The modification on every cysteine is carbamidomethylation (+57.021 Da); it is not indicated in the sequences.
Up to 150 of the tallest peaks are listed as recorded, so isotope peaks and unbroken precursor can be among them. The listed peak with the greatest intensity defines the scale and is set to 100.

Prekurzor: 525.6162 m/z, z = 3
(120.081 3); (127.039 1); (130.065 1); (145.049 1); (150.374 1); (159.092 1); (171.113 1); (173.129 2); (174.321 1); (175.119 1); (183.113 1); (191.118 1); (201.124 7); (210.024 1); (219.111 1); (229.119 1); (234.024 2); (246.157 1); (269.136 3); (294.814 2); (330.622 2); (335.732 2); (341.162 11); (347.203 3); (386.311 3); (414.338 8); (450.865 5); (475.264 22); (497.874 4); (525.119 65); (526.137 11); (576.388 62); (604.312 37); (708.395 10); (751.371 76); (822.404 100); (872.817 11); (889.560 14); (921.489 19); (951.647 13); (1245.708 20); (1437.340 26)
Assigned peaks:
175.119,y1
246.157,y2
347.203,y3
475.264,y4
604.312,y5
751.371,y6
822.404,y7
921.489,y8
201.124,b2
183.113,b2-18
173.129,a2
171.113,VA internal
341.162,PGW internal
120.081,imm. F
159.092,imm. W
Plausible peptides:
1. VTIPGWVAFEQTAR, 99%
Share of listed intensity explained: 51%; Bond coverage: 9 of 13; Protein match: DNA-binding protein Hu (hupB, A0AAI8ZK29); Position in protein: 47-60; Taxon: Clavibacter nebraskensis

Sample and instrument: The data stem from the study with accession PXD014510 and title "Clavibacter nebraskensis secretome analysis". Sample source (organism): Clavibacter nebraskensis NCPPB 2581. The protease used was trypsin. Instrument of acquisition: Q Exactive.